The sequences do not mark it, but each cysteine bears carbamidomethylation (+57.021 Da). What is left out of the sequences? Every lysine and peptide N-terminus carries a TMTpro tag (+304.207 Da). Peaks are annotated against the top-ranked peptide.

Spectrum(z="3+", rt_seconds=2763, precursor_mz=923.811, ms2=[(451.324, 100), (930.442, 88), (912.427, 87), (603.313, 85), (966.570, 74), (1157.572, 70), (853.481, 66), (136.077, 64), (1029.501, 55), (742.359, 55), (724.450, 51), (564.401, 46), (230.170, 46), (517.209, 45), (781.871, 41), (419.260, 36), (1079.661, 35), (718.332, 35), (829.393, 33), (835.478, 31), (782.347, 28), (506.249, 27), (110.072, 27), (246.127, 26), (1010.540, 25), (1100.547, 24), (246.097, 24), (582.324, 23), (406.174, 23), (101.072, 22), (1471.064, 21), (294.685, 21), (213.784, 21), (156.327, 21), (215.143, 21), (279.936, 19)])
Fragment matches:
y1	451.32
y2	564.40
y3	724.45
y4	853.48
y5	966.57
y6	1079.66
b1	419.26
b2	582.32
b3	742.36
b4	829.39
b5	930.44
b6	1029.50
b7	1157.57
y4-H2O	835.48
b5-H2O	912.43
internal YGNA	406.17
immonium Q	101.07
immonium Y	136.08
Call: NYCSTVQYGNAQIIECLK, probability 0.90
PTMs: only the fixed ones
Explained intensity: 63%
Bond coverage: 13 of 17
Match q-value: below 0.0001
Species: Mus musculus
Stretches of unproven order: Y8-Q12

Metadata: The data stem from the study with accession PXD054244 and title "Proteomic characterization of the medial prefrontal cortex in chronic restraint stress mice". Organism: Mus musculus. Sample details: material: medial prefrontal cortex. Peptides were generated by digestion with trypsin. Instrument used: Orbitrap Fusion Lumos.